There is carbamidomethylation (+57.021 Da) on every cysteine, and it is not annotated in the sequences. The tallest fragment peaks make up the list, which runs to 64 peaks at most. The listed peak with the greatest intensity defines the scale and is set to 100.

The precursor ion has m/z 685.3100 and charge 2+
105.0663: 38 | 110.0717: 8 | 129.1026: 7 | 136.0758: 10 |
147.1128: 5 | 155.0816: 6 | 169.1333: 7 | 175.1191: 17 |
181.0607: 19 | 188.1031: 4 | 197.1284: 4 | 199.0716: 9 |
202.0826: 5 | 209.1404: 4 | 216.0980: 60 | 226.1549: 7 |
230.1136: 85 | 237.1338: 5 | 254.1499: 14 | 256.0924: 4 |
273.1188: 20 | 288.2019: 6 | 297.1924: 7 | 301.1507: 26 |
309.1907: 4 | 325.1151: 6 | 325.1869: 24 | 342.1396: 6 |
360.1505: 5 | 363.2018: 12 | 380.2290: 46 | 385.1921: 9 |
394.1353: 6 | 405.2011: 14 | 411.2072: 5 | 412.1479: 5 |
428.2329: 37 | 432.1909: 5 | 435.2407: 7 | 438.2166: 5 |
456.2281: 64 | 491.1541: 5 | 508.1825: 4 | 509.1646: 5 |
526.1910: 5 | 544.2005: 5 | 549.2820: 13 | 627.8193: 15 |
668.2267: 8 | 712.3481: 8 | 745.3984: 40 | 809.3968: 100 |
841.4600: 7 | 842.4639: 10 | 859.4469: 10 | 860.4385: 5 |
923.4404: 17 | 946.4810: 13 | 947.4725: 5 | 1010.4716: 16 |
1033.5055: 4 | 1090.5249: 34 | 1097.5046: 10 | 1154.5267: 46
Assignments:
- 175.1191: y(1) +R
- 288.2019: y(2) +I
- 435.2407: y(3) +M(+15.99)
- 549.2820: y(4) +N
- 712.3481: y(5) +Y
- 809.3968: y(6) +P
- 405.2011: y(6)^2
- 923.4404: y(7) +N
- 1010.4716: y(8) +S
- 1097.5046: y(9) +S
- 1154.5267: y(10) +G
- 216.0980: b(2) +SQ
- 273.1188: b(3) +G
- 360.1505: b(4) +S
- 745.3984: y(6)-CH4SO
- 859.4469: y(7)-CH4SO
- 1033.5055: y(9)-CH4SO
- 1090.5249: y(10)-CH4SO
- 199.0716: b(2)-NH3
- 256.0924: b(3)-NH3
- 342.1396: b(4)-H2O
- 544.2005: b(6)-NH3
- 188.1031: a(2)
- 136.0758: imm(Y)
Peptide matches: {"SQGSSNPYNM(+15.99)IR": 0.99}
Mods: oxidation on M10 | Calculated monoisotopic mass: 1368.6092 Da | Cleavages seen: 10 of 11 | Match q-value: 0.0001 | Order not shown by the fragments: S1-Q2

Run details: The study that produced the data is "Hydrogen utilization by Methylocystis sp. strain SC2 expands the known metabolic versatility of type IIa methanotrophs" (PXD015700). Sample organism: Methylocystis hydrogenophila. Conditions of this sample: strain: SC2; material: cells. The protease here was trypsin. Data acquired on Q Exactive.